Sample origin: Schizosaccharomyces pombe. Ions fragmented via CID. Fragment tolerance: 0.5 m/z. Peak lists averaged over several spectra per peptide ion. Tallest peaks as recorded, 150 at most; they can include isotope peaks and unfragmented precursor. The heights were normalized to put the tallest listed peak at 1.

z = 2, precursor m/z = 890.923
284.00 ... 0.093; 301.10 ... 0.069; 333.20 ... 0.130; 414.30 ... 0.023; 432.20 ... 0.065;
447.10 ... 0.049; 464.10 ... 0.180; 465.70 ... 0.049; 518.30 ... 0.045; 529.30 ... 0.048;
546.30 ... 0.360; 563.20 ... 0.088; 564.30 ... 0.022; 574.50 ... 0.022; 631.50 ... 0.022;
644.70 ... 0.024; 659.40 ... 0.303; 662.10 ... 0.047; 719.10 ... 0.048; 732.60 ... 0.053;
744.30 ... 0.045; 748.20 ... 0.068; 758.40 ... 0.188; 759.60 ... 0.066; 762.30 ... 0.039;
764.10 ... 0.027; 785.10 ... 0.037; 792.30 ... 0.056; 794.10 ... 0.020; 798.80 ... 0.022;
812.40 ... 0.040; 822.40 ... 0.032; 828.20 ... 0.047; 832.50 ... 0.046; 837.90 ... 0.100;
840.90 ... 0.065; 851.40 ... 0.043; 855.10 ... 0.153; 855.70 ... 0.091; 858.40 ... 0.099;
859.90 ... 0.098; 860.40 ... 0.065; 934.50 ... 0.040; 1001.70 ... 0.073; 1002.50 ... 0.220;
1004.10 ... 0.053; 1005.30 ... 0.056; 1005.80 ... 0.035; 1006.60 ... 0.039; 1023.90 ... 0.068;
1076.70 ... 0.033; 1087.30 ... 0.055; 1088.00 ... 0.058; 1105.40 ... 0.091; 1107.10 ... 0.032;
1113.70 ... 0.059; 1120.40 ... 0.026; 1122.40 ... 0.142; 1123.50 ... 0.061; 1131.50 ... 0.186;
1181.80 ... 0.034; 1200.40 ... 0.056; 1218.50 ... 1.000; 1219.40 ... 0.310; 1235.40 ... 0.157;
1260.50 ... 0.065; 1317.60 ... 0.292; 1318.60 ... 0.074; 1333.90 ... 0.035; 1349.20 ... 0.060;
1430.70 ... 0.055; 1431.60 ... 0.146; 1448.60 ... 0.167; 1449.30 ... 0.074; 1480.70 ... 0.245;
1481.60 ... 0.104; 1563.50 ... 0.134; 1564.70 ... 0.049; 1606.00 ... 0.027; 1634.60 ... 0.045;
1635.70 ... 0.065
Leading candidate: WNYVSEEDVLNVDAK 0.99
Calculated monoisotopic mass: 1779.8315 Da; Share of listed intensity explained: 68%; Backbone bonds with an ion: 12 of 14; Order not shown by the fragments: W1-N2, E7-D8
Explained peaks: 333.20 [y3], 432.20 [y4], 546.30 [y5], 758.40 [y7], 1002.50 [y9], 1131.50 [y10], 1218.50 [y11], 1317.60 [y12], 1480.70 [y13], 301.10 [b2], 464.10 [b3], 563.20 [b4], 1122.40 [b9], 1235.40 [b10], 1448.60 [b12], 1563.50 [b13], 1634.60 [b14], 529.30 [y5-17], 284.00 [b2-17], 447.10 [b3-17], 762.30 [b6-17], 1005.30 [b8-18], 1105.40 [b9-17], 1430.70 [b12-18], 1431.60 [b12-17], 659.40 [y6 or y12^2+], 564.30 [b4 isotope], 759.60 [y7 isotope], 1123.50 [b9 isotope], 1219.40 [y11 isotope], 1318.60 [y12 isotope], 1481.60 [y13 isotope], 1564.70 [b13 isotope]